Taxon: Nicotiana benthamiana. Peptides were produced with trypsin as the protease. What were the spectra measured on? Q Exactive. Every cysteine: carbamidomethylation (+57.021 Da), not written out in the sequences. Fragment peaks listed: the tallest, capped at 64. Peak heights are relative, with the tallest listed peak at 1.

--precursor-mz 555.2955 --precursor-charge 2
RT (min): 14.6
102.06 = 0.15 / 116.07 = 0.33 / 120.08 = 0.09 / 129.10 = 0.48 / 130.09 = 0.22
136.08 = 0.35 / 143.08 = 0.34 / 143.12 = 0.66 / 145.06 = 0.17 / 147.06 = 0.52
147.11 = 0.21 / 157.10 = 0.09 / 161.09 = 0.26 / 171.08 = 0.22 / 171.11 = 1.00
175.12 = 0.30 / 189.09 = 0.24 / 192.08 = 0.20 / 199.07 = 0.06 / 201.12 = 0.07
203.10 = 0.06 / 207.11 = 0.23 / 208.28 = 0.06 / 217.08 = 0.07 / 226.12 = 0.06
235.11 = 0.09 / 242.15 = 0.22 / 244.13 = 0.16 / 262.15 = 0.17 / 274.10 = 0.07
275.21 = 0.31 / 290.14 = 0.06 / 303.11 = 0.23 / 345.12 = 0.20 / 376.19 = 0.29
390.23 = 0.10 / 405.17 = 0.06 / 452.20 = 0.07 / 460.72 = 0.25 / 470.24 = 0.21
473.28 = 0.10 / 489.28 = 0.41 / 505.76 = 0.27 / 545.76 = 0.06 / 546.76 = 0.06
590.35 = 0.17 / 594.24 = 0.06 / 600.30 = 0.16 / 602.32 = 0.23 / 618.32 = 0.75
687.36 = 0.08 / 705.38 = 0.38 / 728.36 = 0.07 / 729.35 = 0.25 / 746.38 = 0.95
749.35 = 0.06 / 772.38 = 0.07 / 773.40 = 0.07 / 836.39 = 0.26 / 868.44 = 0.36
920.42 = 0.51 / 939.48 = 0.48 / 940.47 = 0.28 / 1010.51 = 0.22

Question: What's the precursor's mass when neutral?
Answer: Computed: 1108.576 Da. Method: (m/z − 1.00728) × 2.

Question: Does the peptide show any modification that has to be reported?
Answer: No reportable modification.

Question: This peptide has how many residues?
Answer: Length: 10 residues.

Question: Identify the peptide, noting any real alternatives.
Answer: VAAYDTVDKK (firm, 99%)

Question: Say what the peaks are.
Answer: 147.11 [y(1)] | 275.21 [y(2)] | 390.23 [y(3)] | 590.35 [y(5)] | 705.38 [y(6)] | 868.44 [y(7)] | 939.48 [y(8)] | 470.24 [y(8) 2+] | 1010.51 [y(9)] | 505.76 [y(9) 2+] | 171.11 [b(2)] | 242.15 [b(3)] | 129.10 [y(1)-H2O] | 130.09 [y(1)-NH3] | 687.36 [y(6)-H2O] | 143.12 [a(2)] | 136.08 [immonium Y]

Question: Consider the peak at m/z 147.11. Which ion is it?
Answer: At m/z 147.11: y(1), corresponding to the last residue (K), charge 1+.

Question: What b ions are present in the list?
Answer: b2 and b3.

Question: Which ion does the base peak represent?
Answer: m/z: 171.11 | Ion: b(2) | Description: the first 2 residues (VA), charge 1+

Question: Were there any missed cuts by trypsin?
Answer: 1 missed, following K9.